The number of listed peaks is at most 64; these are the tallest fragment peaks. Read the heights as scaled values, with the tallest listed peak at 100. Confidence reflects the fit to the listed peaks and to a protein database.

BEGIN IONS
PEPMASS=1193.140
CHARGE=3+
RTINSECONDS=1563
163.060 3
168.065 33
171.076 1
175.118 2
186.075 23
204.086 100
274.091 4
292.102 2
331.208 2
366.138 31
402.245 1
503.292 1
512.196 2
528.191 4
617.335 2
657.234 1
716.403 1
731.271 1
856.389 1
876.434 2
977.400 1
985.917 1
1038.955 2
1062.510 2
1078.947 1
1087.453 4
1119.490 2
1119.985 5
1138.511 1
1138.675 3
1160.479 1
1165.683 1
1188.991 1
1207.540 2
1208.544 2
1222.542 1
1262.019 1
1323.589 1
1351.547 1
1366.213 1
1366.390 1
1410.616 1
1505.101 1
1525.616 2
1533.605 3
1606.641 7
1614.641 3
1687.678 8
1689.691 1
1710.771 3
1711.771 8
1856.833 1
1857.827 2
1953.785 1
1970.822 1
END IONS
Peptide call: no confident match
Precursor neutral mass: 3576.398 Da

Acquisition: Enzymatic digestion was performed using trypsin. Fragmentation | HCD.